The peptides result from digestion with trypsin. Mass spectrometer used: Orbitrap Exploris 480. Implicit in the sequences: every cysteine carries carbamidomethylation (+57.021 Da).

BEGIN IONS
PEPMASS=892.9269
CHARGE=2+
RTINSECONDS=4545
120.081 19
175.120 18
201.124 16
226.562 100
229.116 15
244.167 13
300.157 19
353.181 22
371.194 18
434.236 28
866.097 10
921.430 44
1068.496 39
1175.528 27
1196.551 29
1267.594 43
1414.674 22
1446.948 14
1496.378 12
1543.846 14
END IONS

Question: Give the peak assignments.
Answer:
y1	175.120
y4	434.236
y10	1068.496
y11	1196.551
y12	1267.594
y13	1414.674
b2	229.116
b3	300.157
b4	371.194
b9	921.430
b4-H2O	353.181
a2	201.124
F immonium	120.081

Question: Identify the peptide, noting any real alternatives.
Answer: EVAAFAQFGSDLDASTR - confident

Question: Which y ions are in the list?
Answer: y1, y4, y10, y11, y12 and y13.

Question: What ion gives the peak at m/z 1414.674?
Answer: mz=1414.674; ion=y13; description=the last 13 residues (FAQFGSDLDASTR), charge 1+